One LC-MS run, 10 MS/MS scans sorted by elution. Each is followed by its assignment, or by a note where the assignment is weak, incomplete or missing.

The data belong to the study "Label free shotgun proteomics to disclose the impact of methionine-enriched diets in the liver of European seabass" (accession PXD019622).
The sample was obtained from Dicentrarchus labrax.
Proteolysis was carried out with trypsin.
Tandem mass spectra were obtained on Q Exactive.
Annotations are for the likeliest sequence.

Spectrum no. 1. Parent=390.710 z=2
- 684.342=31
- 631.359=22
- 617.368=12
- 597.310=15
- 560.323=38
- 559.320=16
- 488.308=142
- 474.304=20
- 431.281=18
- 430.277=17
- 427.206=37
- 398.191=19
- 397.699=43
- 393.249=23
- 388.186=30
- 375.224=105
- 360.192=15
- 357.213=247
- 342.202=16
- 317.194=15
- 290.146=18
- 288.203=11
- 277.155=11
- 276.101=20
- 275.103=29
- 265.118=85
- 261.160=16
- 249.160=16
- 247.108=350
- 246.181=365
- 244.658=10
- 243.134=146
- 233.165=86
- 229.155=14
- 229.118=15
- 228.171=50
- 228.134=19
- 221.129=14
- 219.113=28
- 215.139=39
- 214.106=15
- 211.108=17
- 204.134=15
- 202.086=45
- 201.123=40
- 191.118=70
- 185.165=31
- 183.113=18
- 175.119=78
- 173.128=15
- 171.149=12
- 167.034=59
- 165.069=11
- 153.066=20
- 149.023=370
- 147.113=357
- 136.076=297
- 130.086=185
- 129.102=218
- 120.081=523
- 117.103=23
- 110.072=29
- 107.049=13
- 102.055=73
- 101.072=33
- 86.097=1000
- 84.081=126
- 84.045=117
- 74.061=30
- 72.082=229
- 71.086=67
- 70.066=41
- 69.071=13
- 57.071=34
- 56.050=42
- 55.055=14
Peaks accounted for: no ion series assigned
ID: unassigned

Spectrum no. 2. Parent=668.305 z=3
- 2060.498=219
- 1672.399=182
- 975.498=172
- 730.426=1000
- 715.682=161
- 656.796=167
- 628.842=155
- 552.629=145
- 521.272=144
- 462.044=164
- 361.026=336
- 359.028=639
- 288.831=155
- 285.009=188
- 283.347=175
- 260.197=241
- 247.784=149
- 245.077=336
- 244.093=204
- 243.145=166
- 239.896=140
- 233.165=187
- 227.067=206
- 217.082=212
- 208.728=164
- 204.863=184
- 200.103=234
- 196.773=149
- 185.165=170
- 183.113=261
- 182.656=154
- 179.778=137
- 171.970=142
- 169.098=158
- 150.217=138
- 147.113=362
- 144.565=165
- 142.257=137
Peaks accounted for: no ion series assigned
ID: unidentified

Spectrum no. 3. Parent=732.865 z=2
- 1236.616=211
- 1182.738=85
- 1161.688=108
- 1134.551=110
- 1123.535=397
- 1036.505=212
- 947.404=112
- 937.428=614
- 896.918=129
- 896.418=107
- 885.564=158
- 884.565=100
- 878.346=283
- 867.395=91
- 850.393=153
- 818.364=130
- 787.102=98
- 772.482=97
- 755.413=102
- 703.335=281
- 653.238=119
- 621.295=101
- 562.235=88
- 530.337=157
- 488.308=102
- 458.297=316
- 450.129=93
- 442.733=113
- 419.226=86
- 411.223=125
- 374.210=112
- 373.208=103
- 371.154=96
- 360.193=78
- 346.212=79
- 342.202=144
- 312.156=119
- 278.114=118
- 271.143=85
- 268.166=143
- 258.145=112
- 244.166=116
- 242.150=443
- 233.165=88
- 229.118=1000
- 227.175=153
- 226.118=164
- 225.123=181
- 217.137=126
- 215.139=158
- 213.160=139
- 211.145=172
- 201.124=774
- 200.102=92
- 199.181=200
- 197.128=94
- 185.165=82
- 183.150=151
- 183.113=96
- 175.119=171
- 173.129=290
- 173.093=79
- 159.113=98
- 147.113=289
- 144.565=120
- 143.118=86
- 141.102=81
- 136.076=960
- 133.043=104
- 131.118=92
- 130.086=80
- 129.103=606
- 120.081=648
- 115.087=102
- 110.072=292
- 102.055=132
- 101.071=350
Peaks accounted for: no ion series assigned
ID: no confident match

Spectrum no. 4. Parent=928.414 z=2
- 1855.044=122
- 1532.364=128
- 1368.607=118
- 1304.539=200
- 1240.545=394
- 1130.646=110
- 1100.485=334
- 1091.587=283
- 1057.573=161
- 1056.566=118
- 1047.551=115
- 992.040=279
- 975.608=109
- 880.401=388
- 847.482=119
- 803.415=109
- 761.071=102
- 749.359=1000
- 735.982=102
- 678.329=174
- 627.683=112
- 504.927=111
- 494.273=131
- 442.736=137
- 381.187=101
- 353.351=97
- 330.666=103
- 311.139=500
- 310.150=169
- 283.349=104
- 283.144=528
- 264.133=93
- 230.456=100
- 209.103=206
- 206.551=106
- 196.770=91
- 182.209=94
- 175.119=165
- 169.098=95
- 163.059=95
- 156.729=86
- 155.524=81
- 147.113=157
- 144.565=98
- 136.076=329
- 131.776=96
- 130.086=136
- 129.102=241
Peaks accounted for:
175.119 y(1)+
749.359 y(7)+
880.401 y(8)+
1100.485 y(10)+
1304.539 y(12)+
311.139 b(2)+
1240.545 y(12)-CH4SO+
1368.607 y(13)-CH4SO+
283.144 a(2)+
136.076 immonium Y
ID: YFIQGM[Oxidation]GYMPSASMTR (confidence 0.90)
Modifications: oxidation on M6

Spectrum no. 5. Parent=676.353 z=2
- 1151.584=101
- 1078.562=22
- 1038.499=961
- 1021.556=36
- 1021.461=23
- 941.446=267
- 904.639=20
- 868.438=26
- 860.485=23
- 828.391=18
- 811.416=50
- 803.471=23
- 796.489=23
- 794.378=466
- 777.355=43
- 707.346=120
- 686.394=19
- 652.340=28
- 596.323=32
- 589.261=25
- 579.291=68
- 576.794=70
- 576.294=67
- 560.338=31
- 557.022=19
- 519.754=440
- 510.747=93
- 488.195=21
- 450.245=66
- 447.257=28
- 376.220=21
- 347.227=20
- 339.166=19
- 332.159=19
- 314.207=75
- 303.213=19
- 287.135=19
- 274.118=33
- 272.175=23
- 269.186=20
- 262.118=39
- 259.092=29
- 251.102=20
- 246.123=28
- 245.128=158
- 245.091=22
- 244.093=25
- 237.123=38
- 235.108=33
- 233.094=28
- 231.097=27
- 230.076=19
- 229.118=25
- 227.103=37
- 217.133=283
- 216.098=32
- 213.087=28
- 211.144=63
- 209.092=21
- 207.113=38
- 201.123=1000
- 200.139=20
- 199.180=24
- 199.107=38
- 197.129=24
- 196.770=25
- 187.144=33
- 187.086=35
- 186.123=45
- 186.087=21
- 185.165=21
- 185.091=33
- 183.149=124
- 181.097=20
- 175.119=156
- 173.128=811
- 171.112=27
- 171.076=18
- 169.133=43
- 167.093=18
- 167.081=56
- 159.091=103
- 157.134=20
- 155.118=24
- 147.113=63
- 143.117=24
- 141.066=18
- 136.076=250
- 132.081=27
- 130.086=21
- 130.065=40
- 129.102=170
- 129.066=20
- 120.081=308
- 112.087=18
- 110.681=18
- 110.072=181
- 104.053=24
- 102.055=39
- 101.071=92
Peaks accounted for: no ion series assigned
ID: no confident match

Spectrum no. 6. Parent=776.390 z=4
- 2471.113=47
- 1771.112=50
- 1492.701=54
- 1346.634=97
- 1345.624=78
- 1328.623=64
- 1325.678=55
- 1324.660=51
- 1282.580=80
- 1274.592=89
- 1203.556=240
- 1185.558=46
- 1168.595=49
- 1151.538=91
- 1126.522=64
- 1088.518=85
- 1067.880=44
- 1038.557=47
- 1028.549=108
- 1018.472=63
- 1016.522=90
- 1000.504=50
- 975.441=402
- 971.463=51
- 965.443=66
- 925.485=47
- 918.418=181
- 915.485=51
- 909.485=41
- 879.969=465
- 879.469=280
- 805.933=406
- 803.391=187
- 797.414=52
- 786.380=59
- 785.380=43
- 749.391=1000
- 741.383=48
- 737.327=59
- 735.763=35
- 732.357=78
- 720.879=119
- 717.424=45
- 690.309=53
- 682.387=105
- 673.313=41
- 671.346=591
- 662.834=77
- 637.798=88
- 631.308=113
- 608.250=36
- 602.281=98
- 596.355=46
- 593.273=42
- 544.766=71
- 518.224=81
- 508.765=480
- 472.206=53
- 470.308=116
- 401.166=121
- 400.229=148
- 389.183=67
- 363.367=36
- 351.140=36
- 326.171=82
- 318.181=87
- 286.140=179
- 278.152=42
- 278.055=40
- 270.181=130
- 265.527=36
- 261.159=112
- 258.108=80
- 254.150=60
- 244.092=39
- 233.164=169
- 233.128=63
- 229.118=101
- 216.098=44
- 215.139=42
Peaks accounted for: no ion series assigned
ID: none found

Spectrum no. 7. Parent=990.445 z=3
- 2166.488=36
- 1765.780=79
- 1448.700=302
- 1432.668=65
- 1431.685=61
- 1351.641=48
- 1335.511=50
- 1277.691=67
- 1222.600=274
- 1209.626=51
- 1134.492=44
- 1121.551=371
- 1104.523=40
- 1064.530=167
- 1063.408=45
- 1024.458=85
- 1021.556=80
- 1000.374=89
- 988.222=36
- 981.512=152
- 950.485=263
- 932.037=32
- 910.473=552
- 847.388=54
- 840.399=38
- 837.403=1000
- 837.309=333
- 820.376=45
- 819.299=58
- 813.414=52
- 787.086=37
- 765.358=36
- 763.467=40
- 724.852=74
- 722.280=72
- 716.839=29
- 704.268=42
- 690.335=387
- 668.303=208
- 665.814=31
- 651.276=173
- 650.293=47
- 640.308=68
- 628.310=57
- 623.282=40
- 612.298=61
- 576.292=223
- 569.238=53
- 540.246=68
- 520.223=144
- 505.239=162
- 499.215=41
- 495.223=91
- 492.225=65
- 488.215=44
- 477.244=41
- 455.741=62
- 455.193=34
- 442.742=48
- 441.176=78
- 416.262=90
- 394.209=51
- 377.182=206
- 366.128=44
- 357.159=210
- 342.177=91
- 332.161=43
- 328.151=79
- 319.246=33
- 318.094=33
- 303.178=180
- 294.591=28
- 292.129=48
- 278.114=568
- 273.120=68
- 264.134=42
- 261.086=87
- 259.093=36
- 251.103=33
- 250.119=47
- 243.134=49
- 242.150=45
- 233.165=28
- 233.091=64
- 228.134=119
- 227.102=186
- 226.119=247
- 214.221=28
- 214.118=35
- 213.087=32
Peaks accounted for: no ion series assigned
ID: unassigned

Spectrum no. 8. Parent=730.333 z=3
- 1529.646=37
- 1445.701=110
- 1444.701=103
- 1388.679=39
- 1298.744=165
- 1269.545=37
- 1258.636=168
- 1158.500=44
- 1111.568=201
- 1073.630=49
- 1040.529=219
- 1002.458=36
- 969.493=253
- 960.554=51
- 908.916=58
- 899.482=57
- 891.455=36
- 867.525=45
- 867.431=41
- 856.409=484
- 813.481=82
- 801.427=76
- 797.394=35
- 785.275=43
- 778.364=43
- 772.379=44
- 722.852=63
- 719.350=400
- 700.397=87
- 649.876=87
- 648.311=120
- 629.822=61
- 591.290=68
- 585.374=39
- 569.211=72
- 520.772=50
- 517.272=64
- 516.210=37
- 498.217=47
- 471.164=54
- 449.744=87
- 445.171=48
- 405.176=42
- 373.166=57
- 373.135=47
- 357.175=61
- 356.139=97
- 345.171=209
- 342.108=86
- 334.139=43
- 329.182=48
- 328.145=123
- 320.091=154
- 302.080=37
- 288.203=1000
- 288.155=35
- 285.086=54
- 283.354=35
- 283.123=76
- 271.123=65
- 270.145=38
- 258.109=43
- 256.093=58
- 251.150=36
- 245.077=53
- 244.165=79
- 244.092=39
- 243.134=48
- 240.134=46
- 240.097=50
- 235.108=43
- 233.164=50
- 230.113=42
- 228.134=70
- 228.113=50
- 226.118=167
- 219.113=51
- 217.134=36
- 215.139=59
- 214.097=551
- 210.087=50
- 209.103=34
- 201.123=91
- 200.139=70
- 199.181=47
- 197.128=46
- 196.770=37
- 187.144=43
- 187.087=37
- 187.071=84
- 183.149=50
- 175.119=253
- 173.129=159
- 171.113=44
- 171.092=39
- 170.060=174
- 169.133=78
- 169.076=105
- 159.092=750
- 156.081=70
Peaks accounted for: no ion series assigned
ID: not identified

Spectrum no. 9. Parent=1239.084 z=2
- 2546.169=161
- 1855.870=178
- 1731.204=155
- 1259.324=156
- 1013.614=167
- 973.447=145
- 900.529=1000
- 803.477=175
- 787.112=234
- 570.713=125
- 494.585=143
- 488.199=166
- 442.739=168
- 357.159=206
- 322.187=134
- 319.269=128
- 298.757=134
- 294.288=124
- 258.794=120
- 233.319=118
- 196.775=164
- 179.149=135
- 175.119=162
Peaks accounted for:
175.119 y(1)+
322.187 y(2)+
803.477 y(7)+
900.529 y(8)+
1013.614 y(9)+
488.199 b(4)+
357.159 int PVC[Carbamidomethyl]
ID: MPVC[Carbamidomethyl]IEDEC[Carbamidomethyl]NSELPPASLLFR (confidence 0.90)
Modifications: carbamidomethylation on C4 and carbamidomethylation on C9

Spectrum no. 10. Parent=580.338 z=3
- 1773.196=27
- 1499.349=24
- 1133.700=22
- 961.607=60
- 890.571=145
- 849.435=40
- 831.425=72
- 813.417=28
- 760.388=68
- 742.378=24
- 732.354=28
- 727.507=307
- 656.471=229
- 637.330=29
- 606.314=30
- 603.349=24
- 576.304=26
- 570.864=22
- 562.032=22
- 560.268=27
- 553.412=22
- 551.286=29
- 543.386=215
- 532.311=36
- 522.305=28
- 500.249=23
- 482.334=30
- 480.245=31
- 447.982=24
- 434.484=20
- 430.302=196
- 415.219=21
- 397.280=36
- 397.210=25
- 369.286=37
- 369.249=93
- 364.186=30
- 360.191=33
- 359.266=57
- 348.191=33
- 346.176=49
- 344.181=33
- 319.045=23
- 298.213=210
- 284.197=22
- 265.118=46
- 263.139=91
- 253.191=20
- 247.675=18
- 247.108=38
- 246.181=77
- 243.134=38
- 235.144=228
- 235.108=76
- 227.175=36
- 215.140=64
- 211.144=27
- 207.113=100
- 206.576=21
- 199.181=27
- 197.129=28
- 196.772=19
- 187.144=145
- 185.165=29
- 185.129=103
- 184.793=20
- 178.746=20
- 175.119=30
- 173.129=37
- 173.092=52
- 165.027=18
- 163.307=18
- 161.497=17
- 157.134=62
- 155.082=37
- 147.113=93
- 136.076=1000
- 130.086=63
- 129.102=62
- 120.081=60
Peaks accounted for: no ion series assigned
ID: unidentified